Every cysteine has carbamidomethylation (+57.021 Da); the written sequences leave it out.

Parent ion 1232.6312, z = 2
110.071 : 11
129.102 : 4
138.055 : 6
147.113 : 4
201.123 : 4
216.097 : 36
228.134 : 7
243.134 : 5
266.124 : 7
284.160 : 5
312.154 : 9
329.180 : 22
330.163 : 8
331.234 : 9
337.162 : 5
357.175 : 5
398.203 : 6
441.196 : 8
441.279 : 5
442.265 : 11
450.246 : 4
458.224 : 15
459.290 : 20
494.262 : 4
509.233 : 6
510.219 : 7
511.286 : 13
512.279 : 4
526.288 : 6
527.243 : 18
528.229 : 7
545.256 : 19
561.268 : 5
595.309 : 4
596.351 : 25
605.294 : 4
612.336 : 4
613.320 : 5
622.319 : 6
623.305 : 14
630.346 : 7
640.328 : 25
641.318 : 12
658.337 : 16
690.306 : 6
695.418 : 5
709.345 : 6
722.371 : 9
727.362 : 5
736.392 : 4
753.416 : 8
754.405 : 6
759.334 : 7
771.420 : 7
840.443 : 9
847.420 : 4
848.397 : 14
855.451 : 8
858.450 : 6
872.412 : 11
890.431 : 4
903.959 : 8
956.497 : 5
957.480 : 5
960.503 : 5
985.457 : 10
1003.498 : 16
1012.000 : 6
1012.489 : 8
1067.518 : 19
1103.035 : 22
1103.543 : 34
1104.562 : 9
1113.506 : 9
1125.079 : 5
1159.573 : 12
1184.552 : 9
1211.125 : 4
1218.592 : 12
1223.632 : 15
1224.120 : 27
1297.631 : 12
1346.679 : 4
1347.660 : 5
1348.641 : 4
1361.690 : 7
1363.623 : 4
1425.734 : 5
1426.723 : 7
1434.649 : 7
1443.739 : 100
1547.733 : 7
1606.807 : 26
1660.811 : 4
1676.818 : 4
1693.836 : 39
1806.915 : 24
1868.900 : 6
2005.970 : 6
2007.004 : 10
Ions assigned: 147.113 is y1 +K; 331.234 is y3 +AL; 459.290 is y4 +Q; 596.351 is y5 +H; 695.418 is y6 +V; 855.451 is y7 +C; 956.497 is y8 +T; 1218.592 is y10 +DF; 1346.679 is y11 +K; 1443.739 is y12 +P; 722.371 is y12^2; 1606.807 is y13 +Y; 1693.836 is y14 +S; 847.420 is y14^2; 1806.915 is y15 +L; 903.959 is y15^2; 960.503 is y16^2 +I; 1125.079 is y19^2 +LES; 216.097 is b2 +TN; 329.180 is b3 +L; 458.224 is b4 +E; 545.256 is b5 +S; 658.337 is b6 +I; 771.420 is b7 +L; 858.450 is b8 +S; 1361.690 is b12; 1868.900 is b16; 2005.970 is b17 +H; 1003.498 is b17^2; 1067.518 is b18^2 +Q; 1103.035 is b19^2 +A; 1159.573 is b20^2 +L; 129.102 is y1-H2O; 441.279 is y4-H2O; 442.265 is y4-NH3; 1425.734 is y12-H2O; 1426.723 is y12-NH3; 1676.818 is y14-NH3; 312.154 is b3-NH3; 441.196 is b4-NH3; 527.243 is b5-H2O; 528.229 is b5-NH3; 640.328 is b6-H2O; 641.318 is b6-NH3; 753.416 is b7-H2O; 754.405 is b7-NH3; 840.443 is b8-H2O; 630.346 is a6; 1223.632 is parent-H2O^2; 1224.120 is parent-NH3^2; 201.123 is int(SI); 228.134 is int(NL); 243.134 is int(LE); 266.124 is int(HQ); 330.163 is int(LES); 337.162 is int(HQA); 357.175 is int(NLE); 450.246 is int(HQAL); 110.071 is H immonium; 1103.543 is b19^2 M+1
Proposed peptides: {"TNLESILSYPKDFTCVHQALK": "firm"}
Modifications: only the fixed ones
Chemical formula: C110H174N28O34S
Backbone bonds with an ion: 19 of 20
From protein: Plasma protease C1 inhibitor (SERPING1, P05155)
Species: Homo sapiens
Precursor neutral mass: 2463.248 Da
Order not shown by the fragments: T1-N2

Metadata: Species of origin: Homo sapiens. Conditions of this sample: material: urine; clinical group: healthy; extract: protein fraction (ultrafiltration retentate, digested); fraction: fraction 7-9; method: LC-MS/MS, Q Exactive. Fragmented by HCD.